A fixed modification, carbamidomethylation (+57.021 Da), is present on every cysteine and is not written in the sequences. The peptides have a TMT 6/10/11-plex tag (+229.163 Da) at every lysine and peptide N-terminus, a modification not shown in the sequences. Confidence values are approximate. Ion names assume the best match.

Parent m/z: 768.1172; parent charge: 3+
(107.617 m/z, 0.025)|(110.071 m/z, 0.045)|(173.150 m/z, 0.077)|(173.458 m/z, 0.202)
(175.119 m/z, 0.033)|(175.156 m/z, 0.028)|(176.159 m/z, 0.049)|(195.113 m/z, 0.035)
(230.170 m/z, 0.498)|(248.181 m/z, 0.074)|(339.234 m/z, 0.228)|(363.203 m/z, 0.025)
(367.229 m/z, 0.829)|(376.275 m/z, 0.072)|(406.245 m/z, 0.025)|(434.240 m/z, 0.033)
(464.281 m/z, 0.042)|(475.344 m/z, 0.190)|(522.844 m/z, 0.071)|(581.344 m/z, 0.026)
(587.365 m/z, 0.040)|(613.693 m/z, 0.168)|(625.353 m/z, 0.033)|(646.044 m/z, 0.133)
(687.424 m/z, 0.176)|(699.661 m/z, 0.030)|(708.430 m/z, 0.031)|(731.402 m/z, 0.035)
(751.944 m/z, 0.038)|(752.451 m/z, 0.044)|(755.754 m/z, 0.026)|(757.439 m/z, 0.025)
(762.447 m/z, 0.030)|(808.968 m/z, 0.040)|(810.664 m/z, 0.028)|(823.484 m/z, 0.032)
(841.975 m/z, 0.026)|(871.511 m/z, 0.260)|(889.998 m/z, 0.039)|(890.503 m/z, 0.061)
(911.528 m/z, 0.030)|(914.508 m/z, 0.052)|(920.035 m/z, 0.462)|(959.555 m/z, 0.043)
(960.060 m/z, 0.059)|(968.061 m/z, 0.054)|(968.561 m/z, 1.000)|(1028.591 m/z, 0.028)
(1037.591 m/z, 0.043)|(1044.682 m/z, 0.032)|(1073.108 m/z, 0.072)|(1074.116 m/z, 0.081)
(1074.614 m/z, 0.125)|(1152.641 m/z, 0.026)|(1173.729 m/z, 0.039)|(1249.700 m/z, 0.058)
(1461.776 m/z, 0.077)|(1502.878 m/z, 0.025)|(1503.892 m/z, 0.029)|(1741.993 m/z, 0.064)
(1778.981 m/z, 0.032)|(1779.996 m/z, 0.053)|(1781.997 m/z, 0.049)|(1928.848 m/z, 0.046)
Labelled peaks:
ion	m/z
y1 +K	376.275
y2 +V	475.344
y4 +PD	687.424
y5 +K	1044.682
y5++	522.844
y6 +E	1173.729
y6++	587.365
y8++ +LE	708.430
y9 +S	1502.878
y9++	751.944
y12 +PAA	1741.993
y12++	871.511
y12+++	581.344
y13++ +P	920.035
y13+++	613.693
y14++ +P	968.561
y14+++	646.044
b1 +H	367.229
b2 +P	464.281
b13++	914.508
y13-NH3++	911.528
y14-H2O++	959.555
a1	339.234
precursor-NH3+++	762.447
int(PP)	195.113
int(PPPA)	363.203
int(PPPAA)	434.240
immonium H	110.071
whole tag	230.170
y9++ 13C	752.451
y14-H2O++ 13C	960.060
y9 13C	1503.892
Peptide: HPPPAASLEEKPDVK (confident, 99%)
Error: -0.2 ppm | Explained intensity: 75% | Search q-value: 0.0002 | From protein: Spermatogenesis-associated protein 33 (SPATA33, Q96N06) | Position in protein: 61-75 | Species: Homo sapiens

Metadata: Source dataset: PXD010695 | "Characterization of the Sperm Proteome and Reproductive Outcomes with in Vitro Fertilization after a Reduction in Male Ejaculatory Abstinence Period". Material from Homo sapiens was analysed. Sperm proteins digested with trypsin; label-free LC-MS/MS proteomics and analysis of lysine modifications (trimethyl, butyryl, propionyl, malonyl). Recorded for this sample: material: sperm from semen; clinical group: normal. Enzyme: trypsin. MS/MS on Orbitrap Fusion, fragmentation by HCD.